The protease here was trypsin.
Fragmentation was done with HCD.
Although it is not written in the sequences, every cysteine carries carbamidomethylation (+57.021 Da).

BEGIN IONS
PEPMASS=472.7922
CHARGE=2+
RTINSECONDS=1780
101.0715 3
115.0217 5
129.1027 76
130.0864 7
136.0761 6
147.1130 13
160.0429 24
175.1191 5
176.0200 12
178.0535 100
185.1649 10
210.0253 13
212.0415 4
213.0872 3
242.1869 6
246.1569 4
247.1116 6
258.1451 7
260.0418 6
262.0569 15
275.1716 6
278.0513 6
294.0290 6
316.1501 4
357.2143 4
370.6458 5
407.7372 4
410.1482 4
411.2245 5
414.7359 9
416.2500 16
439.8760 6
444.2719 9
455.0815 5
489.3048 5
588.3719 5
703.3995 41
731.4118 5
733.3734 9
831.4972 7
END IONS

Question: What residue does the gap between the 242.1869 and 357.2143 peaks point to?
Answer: Observed 115.0274, residue mass 115.0269, matched to aspartate (D).

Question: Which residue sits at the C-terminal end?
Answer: Lysine [K].

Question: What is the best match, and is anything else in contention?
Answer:
1. LKDVTLQK | 99%

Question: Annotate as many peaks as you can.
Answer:
imm. Q	101.0715
y1-H2O	129.1027
y1-NH3	130.0864
y1	147.1130
b2	242.1869
y2-NH3	258.1451
y2	275.1716
internal DVT	316.1501
b3	357.2143
y7-NH3 2+	407.7372
y7 2+	416.2500
y4	489.3048
y5	588.3719
y6	703.3995
y7	831.4972